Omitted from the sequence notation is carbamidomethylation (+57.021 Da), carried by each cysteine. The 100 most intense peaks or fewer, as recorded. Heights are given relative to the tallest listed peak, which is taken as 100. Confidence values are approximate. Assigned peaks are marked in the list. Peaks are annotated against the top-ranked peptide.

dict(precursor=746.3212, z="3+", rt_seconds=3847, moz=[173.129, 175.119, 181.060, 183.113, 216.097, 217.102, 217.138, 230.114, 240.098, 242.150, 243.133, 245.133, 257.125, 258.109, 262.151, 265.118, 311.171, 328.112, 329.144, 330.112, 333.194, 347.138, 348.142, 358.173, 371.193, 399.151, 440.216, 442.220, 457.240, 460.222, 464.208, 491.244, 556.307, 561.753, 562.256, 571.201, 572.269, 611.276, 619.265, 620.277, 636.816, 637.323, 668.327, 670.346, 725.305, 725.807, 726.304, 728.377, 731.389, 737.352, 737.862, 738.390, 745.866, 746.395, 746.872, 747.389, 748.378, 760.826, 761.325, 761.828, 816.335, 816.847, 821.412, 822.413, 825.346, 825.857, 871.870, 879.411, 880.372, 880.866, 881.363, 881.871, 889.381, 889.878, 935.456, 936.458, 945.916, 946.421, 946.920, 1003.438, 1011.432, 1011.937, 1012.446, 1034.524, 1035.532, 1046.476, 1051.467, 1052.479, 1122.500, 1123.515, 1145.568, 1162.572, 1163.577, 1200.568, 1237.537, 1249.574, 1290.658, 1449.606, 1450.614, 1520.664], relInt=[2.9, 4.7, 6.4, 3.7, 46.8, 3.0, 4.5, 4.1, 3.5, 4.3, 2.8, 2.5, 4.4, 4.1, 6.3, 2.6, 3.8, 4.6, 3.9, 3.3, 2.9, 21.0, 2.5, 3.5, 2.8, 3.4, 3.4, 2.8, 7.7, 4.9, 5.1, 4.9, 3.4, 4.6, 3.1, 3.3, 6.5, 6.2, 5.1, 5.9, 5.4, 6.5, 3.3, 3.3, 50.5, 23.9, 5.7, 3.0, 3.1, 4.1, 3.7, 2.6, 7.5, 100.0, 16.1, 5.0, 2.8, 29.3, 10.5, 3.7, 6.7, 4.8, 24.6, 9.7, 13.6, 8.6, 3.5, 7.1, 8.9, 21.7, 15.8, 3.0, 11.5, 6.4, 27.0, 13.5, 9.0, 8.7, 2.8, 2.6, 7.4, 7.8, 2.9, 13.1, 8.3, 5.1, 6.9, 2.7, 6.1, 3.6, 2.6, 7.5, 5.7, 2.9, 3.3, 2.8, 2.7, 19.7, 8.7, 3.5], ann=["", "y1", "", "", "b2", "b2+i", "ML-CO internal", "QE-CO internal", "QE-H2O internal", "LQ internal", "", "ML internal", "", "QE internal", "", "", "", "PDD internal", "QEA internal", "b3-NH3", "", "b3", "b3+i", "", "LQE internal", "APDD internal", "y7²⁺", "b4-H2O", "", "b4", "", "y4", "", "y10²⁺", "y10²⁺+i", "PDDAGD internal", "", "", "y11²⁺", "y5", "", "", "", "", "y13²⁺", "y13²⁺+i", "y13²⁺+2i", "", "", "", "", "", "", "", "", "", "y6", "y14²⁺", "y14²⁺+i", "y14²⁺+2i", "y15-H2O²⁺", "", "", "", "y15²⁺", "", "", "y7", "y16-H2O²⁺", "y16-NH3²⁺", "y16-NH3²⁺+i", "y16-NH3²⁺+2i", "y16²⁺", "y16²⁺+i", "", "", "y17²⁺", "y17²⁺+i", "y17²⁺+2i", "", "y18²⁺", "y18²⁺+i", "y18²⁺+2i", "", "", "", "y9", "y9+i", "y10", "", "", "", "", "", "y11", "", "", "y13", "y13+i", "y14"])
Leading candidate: SQMLQEAPDDAGDMKEAMNR - secure, 99%
Bond coverage: 14 of 19
Neutral mass: 2235.942 Da
Probably mixed in: VTQQVNPIFSDSR [z=2] - y2 262.151, b4 457.240, y4 464.208, b5 556.307, y5 611.276, b6 670.346, y7 821.412, y8 935.456, y9 1034.524

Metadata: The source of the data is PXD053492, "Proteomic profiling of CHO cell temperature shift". The biological source of the sample is Cricetulus griseus. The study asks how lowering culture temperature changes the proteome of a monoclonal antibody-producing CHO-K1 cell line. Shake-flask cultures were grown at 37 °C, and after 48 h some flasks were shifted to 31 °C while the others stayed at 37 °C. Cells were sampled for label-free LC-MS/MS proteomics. The sample: strain: CHO-K1 (monoclonal antibody producing); material: cells; medium: SFM-II; treatment: 37 °C (no shift). Peptides were generated by digestion with trypsin. The mass spectrometer used was Orbitrap Eclipse, with HCD as the fragmentation method.